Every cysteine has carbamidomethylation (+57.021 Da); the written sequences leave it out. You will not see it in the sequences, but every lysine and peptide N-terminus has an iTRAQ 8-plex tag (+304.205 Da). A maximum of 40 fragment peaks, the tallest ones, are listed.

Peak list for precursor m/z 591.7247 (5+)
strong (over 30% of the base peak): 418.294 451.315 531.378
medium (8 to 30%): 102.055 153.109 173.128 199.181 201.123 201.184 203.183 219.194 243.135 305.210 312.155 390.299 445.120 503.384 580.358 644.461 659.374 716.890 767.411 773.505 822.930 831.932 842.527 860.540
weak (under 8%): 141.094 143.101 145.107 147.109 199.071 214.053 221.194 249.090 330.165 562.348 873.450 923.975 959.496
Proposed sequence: LLIESLATM[+15.9949]ETDNRPELQEK (prob. 99%)
Chemical formula: C113[13C]14H216N32[15N]2O43S; Monoisotopic mass: 2953.5892 Da; Intensity explained: 78%; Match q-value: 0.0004; Measured neutral mass: 2953.587 Da; Residues the ladder does not order: L6-M9, N13-Q18
Marked peaks:
| m/z | ion |
|---|---|
| 451.32 | y1 |
| 580.36 | y2 |
| 659.37 | y8++ |
| 716.89 | y9++ |
| 767.41 | y10++ |
| 831.93 | y11++ |
| 418.29 | b1 |
| 531.38 | b2 |
| 644.46 | b3 |
| 773.51 | b4 |
| 860.54 | b5 |
| 562.35 | y2-H2O |
| 822.93 | y11-H2O++ |
| 842.53 | b5-H2O |
| 390.30 | a1 |
| 503.38 | a2 |
| 173.13 | internal SL-CO |
| 201.12 | internal SL |
| 243.14 | internal IE |
| 249.09 | internal TM[+15.9949] |
| 312.16 | internal IES-H2O |
| 330.17 | internal IES |
| 102.06 | immonium E |
| 305.21 | cleaved tag |

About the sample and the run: The analysed material came from Rattus rattus. Sample details: material: INS-1E insulinoma cells; strain: INS-1E. Enzyme used for proteolysis: trypsin. MS/MS on LTQ Orbitrap Velos, fragmentation by HCD.